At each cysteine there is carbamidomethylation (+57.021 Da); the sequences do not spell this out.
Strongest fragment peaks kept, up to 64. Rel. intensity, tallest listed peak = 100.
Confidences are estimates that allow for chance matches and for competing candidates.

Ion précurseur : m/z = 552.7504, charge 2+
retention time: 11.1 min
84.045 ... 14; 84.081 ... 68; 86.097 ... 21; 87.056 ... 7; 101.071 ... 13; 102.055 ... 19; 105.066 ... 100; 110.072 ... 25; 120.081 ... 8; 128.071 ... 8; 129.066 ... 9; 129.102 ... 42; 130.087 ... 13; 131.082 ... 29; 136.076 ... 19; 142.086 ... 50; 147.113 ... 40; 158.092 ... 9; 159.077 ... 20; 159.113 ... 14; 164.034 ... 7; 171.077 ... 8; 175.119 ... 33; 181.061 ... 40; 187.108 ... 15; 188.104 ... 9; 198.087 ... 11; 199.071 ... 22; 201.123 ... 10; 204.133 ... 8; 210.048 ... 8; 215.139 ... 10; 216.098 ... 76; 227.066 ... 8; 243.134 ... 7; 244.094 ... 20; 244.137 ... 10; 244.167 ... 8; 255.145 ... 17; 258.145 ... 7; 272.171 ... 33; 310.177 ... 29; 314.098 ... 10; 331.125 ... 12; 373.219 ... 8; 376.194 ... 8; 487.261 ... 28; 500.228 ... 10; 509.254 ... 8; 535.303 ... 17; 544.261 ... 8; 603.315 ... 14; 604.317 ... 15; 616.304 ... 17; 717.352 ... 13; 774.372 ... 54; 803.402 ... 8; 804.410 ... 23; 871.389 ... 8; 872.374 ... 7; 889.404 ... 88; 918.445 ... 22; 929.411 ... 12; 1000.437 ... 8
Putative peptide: SQDGTENTPR (almost certain, 99%)
Molecular formula: C42H69N15O20
Mass error: +1.7 ppm
Backbone bonds with an ion: 8 of 9
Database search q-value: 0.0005
Organism: Caenorhabditis elegans
Neutral mass: 1103.486 Da
Residues the ladder does not order: S1-Q2
Peak annotations: 889.404 [y8], 216.098 [b2], 774.372 [y7], 175.119 [y1], 272.171 [y2], 487.261 [y4], 199.071 [b2-NH3], 102.055 [imm. E], 616.304 [y5], 255.145 [y2-NH3], 84.045 [imm. E-H2O], 101.071 [imm. Q], 717.352 [y6], 331.125 [b3], 198.087 [b2-H2O], 500.228 [y9-H2O(2+)], 314.098 [b3-NH3], 188.104 [a2], 158.092 [y1-NH3], 871.389 [y8-H2O], 1000.437 [y9-NH3], 373.219 [y3], 87.056 [imm. N], 872.374 [y8-NH3]

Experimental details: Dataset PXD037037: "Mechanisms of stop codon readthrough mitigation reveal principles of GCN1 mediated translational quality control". The study's record names Caenorhabditis elegans and Homo sapiens. Enzymatic digestion was performed using trypsin. Instrument = Q Exactive HF; fragmentation = HCD.